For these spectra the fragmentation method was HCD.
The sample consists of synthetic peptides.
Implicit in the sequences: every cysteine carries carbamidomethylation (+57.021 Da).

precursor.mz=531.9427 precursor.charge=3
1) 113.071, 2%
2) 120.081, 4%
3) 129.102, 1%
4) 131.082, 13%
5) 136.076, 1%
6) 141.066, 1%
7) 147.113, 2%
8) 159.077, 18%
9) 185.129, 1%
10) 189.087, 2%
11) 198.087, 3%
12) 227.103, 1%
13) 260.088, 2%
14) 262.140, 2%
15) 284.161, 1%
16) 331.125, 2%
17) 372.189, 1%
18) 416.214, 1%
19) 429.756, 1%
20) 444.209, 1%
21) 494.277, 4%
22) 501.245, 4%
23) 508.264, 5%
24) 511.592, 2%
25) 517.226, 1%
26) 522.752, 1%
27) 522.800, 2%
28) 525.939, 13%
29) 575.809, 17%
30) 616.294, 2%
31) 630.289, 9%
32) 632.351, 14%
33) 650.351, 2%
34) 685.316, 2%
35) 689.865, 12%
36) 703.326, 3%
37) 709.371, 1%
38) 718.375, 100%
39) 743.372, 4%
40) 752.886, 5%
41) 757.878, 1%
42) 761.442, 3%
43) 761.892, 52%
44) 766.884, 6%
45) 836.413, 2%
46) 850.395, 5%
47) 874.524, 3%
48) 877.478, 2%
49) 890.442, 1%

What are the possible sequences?
ASGDLYEVERIVDK
How sure: confident

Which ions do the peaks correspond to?
129.102 = y1-H2O; 131.082 = a2; 136.076 = Imm-Y; 141.066 = b2-H2O; 147.113 = y1; 159.077 = b2; 198.087 = b3-H2O; 260.088 = SGD internal; 262.140 = y2; 331.125 = b4; 416.214 = a5; 429.756 = y7^2+; 444.209 = b5; 494.277 = y8^2+; 508.264 = y13^3+; 525.939 = precursor-H2O^3+; 575.809 = y9^2+; 632.351 = y10^2+; 689.865 = y11^2+; 709.371 = y12-H2O^2+; 718.375 = y12^2+; 752.886 = y13-H2O^2+; 761.892 = y13^2+